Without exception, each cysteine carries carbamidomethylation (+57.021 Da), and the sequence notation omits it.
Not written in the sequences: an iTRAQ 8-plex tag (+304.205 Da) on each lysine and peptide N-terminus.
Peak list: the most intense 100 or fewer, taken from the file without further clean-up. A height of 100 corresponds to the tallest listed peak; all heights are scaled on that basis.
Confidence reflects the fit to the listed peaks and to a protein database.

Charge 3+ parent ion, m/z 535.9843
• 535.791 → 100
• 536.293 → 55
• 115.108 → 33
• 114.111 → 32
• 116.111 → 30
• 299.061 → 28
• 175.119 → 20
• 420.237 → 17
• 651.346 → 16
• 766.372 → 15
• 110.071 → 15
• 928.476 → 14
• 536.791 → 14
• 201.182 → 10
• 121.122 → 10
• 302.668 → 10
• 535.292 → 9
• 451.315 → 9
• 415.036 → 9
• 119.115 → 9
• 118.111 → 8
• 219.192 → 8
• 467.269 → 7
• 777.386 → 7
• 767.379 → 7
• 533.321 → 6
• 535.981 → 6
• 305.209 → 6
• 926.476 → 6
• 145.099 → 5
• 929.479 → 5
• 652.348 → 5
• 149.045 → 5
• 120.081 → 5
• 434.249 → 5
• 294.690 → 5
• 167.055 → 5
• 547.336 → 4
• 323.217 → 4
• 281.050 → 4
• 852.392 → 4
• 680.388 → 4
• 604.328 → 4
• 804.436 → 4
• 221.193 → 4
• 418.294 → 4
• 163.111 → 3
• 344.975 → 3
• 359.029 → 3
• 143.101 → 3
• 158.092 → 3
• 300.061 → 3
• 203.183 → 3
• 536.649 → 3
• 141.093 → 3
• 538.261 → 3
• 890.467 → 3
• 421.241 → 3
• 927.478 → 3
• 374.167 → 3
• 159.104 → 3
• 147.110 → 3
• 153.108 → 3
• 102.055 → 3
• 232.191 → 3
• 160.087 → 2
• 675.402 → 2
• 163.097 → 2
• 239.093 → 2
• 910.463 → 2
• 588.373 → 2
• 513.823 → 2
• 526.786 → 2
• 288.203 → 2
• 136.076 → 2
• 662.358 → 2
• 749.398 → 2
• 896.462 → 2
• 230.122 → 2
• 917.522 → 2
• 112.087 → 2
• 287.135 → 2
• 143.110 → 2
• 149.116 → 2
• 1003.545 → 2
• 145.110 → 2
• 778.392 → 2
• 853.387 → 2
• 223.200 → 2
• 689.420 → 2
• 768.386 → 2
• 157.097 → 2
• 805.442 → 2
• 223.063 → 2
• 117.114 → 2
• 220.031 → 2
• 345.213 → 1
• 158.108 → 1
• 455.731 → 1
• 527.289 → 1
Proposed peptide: IEQELTHK (probable, 90%)
Modifications: only the fixed ones
Calculated mass: 1604.9347 Da
Mass error: -2.3 ppm
Bonds covered: 6 of 7
Source protein: Cullin-1 (C7M84_013778, A0A423SV94)
Residues: 579-586
Observed mass: 1604.931 Da
Order taken from the database: Q3-E4
Marked peaks: 115.108 is tag reporter, 114.111 is tag reporter, 116.111 is tag reporter, 110.071 is imm. H, 121.122 is tag reporter, 451.315 is y1, 119.115 is tag reporter, 118.111 is tag reporter, 535.981 is parent(3+), 305.209 is cleaved tag, 294.690 is y2(2+), 547.336 is b2, 804.436 is b4, 418.294 is b1, 102.055 is imm. E, 588.373 is y2, 917.522 is b5, 689.420 is y3, 805.442 is b4 iso1, 117.114 is tag reporter, 345.213 is y3(2+)

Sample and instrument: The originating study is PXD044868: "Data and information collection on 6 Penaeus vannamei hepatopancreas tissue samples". The sample was taken from Penaeus vannamei. Conditions of this sample: material: hepatopancreas; treatment: white spot syndrome virus infection; time: 12 h post infection. Digestion was done with trypsin. These spectra were measured on Q Exactive HF.